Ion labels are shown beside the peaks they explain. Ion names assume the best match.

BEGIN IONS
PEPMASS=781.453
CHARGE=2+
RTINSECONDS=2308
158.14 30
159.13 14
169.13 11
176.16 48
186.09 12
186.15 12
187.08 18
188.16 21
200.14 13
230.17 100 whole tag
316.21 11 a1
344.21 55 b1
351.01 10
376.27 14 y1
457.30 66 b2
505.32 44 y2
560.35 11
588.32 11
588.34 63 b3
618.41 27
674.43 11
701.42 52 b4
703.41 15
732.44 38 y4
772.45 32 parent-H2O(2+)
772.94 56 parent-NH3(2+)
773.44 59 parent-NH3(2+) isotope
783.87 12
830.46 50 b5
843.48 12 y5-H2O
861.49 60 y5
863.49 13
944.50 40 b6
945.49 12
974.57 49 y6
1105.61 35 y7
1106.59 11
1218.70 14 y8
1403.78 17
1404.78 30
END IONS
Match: [+229.1629]-NIMIENIEK[+229.1629] (prob. 99%)
PTMs: a TMT 6/10/11-plex tag on the N-terminus and a TMT 6/10/11-plex tag on K9
Theoretical neutral mass: 1560.8951 Da
Matched intensity: 70%
Cleavages seen: 8 of 8
Neutral mass: 1560.891 Da
Order not shown by the fragments: none

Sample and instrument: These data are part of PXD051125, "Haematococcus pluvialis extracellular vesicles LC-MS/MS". Proteins were subjected to digestion with trypsin.